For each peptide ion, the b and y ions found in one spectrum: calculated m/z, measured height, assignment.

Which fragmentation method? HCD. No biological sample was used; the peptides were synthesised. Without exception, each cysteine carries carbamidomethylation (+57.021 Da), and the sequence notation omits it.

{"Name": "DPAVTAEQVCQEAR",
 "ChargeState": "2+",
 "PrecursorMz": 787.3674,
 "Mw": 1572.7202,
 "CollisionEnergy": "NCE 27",
 "m_z": [175.119, 213.087, 246.156, 284.124, 375.199, 383.193, 484.240, 555.277, 663.288, 684.320, 729.854, 762.356, 890.415, 911.447, 1019.457, 1090.495, 1191.542, 1290.611, 1361.648],
 "intensity": [5, 12, 3, 79, 2, 30, 14, 7, 18, 3, 2, 18, 20, 3, 34, 32, 100, 17, 5],
 "annotation": ["y1", "b2", "y2", "b3", "y3", "b4", "b5", "b6", "y5", "b7", "y13^2", "y6", "y7", "b9", "y8", "y9", "y10", "y11", "y12"]}

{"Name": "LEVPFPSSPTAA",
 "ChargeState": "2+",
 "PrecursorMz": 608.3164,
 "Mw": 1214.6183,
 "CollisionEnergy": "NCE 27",
 "m_z": [161.092, 243.134, 342.202, 359.193, 439.255, 586.324, 630.309, 777.378, 857.440, 874.430, 973.499, 1055.541],
 "intensity": [9, 100, 22, 9, 2, 7, 22, 2, 14, 33, 6, 4],
 "annotation": ["y2", "b2", "b3", "y4", "b4", "b5", "y7", "y8", "b8", "y9", "y10", "b10"]}

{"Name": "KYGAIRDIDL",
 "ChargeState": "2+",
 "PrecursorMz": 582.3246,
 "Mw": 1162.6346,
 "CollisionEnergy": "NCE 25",
 "m_z": [132.102, 247.129, 292.166, 349.187, 360.213, 402.722, 420.224, 436.745, 459.264, 516.777, 518.277, 533.308, 631.341, 689.409, 744.425, 804.436, 815.462, 872.484, 917.520, 1032.547, 1035.547],
 "intensity": [6, 5, 23, 2, 5, 12, 3, 1, 20, 87, 5, 3, 9, 1, 11, 8, 7, 98, 4, 4, 100],
 "annotation": ["y1", "y2", "b2", "b3", "y3", "b7^2", "b4", "y8^2", "b8^2", "b9^2", "y9^2", "b5", "y5", "b6", "y6", "b7", "y7", "y8", "b8", "b9", "y9"]}

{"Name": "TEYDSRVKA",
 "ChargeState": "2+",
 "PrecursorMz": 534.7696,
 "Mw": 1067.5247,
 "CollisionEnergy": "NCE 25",
 "m_z": [218.150, 231.098, 280.679, 317.218, 376.664, 394.161, 419.725, 426.198, 473.319, 484.246, 490.246, 509.188, 560.352, 675.378, 752.321, 838.442, 851.389, 967.484],
 "intensity": [6, 75, 1, 2, 1, 6, 37, 1, 2, 14, 18, 5, 21, 27, 4, 100, 12, 3],
 "annotation": ["y2", "b2", "y5^2", "y3", "b6^2", "b3", "y7^2", "b7^2", "y4", "y8^2", "b8^2", "b4", "y5", "y6", "b6", "y7", "b7", "y8"]}

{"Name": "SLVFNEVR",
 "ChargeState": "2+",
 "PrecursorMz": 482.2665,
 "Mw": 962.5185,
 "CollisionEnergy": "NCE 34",
 "m_z": [175.119, 201.123, 274.187, 300.192, 332.674, 382.208, 403.230, 517.273, 561.303, 664.341, 763.410, 876.494],
 "intensity": [15, 68, 20, 9, 2, 1, 6, 35, 1, 100, 77, 1],
 "annotation": ["y1", "b2", "y2", "b3", "y5^2", "y6^2", "y3", "y4", "b5", "y5", "y6", "y7"]}

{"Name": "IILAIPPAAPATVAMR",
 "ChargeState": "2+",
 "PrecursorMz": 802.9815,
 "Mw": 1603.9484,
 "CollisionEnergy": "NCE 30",
 "m_z": [175.119, 227.175, 340.259, 411.297, 524.381, 541.295, 745.403, 887.477, 984.530, 1081.582, 1194.666],
 "intensity": [5, 11, 18, 45, 2, 47, 4, 5, 7, 100, 5],
 "annotation": ["y1", "b2", "b3", "b4", "b5", "y11^2", "y7", "y9", "y10", "y11", "y12"]}

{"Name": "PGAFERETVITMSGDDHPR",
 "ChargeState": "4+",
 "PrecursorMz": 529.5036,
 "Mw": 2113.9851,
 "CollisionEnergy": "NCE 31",
 "m_z": [155.081, 175.119, 205.119, 226.119, 262.632, 272.172, 320.146, 348.657, 373.187, 392.173, 409.231, 444.714, 457.693, 494.248, 508.217, 524.258, 550.790, 601.314, 639.284, 654.311, 673.318, 696.306, 783.338, 888.421, 914.378, 987.489, 1015.426, 1100.573, 1201.621],
 "intensity": [21, 25, 14, 14, 19, 52, 5, 13, 3, 32, 46, 28, 13, 62, 11, 25, 28, 26, 19, 11, 11, 53, 100, 15, 39, 29, 27, 13, 3],
 "annotation": ["b2", "y1", "y3^2", "b3", "y4^2", "y2", "y5^2", "y6^2", "b4", "y7^2", "y3", "b8^2", "y8^2", "b9^2", "y9^2", "y4", "b10^2", "b11^2", "y5", "y17^3", "y18^3", "y6", "y7", "b8", "y8", "b9", "y9", "b10", "b11"]}

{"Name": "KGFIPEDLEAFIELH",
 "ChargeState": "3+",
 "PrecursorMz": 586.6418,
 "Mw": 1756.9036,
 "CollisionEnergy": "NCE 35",
 "m_z": [156.077, 186.124, 256.147, 269.161, 272.168, 329.682, 333.192, 336.689, 365.200, 394.203, 398.203, 446.276, 450.745, 511.287, 515.266, 543.329, 550.785, 624.319, 656.825, 658.356, 672.372, 729.393, 787.398, 858.436, 900.483, 971.520, 1029.525, 1086.547, 1100.562, 1247.631],
 "intensity": [100, 2, 2, 55, 2, 12, 6, 1, 1, 4, 42, 77, 1, 52, 2, 3, 1, 1, 2, 39, 9, 34, 83, 13, 32, 1, 18, 1, 10, 2],
 "annotation": ["y1", "b2", "y4^2", "y2", "b5^2", "y5^2", "b3", "b6^2", "y6^2", "b7^2", "y3", "b4", "b8^2", "y4", "b9^2", "b5", "b10^2", "b11^2", "y11^2", "y5", "b6", "y6", "b7", "y7", "b8", "y8", "b9", "y9", "b10", "b11"]}

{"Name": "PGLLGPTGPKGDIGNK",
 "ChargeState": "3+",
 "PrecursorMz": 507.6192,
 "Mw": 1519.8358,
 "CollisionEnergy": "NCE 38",
 "m_z": [131.081, 147.113, 155.081, 216.134, 261.156, 268.166, 318.177, 381.250, 414.732, 431.261, 438.271, 443.243, 488.285, 493.767, 542.293, 545.798, 546.288, 570.804, 603.310, 627.346, 636.372, 683.888, 712.399, 731.405, 828.457, 885.479, 986.527, 1083.579, 1140.601],
 "intensity": [1, 37, 100, 4, 18, 62, 16, 5, 3, 37, 8, 8, 3, 5, 30, 7, 7, 50, 13, 25, 2, 5, 15, 5, 12, 16, 10, 9, 12],
 "annotation": ["y2^2", "y1", "b2", "y4^2", "y2", "b3", "y3", "b4", "y8^2", "y4", "b5", "y9^2", "b11^2", "y10^2", "y11^2", "b12^2", "y5", "y12^2", "y6", "y13^2", "b7", "y14^2", "y15^2", "y7", "y8", "y9", "y10", "y11", "y12"]}

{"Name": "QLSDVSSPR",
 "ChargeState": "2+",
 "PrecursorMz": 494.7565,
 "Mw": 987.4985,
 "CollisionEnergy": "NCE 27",
 "m_z": [175.119, 242.150, 272.172, 273.156, 329.182, 359.204, 374.185, 444.209, 446.236, 543.277, 545.304, 660.331, 717.341, 747.363, 860.447],
 "intensity": [3, 16, 12, 3, 3, 23, 3, 1, 100, 1, 42, 23, 1, 97, 8],
 "annotation": ["y1", "b2", "y2", "y5^2", "b3", "y3", "y7^2", "b4", "y4", "b5", "y5", "y6", "b7", "y7", "y8"]}

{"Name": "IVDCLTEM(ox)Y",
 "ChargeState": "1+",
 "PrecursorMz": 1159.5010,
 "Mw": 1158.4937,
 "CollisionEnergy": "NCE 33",
 "m_z": [182.081, 213.160, 328.187, 329.117, 458.159, 488.217, 559.207, 672.291, 702.349, 831.392],
 "intensity": [9, 43, 42, 100, 17, 81, 23, 10, 14, 15],
 "annotation": ["y1", "b2", "b3", "y2", "y3", "b4", "y4", "y5", "b6", "b7"]}

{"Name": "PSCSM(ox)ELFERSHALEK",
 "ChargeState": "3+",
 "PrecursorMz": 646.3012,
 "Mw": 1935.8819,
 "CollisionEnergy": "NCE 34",
 "m_z": [147.113, 185.092, 276.155, 389.239, 460.277, 679.857, 739.314, 774.832, 796.891, 876.906, 920.422, 969.511, 1116.580, 1229.664],
 "intensity": [100, 32, 32, 30, 20, 14, 16, 31, 33, 20, 57, 13, 24, 11],
 "annotation": ["y1", "b2", "y2", "y3", "y4", "y11^2", "b12^2", "b13^2", "y13^2", "y14^2", "y15^2", "y8", "y9", "y10"]}

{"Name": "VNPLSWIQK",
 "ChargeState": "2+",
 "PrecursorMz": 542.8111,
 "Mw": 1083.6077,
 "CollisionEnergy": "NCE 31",
 "m_z": [147.113, 214.119, 275.171, 311.171, 388.255, 424.255, 436.255, 493.277, 511.287, 574.335, 661.367, 774.451, 871.504, 985.547],
 "intensity": [8, 37, 8, 2, 9, 1, 86, 3, 1, 9, 48, 18, 100, 3],
 "annotation": ["y1", "b2", "y2", "b3", "y3", "b4", "y7^2", "y8^2", "b5", "y4", "y5", "y6", "y7", "y8"]}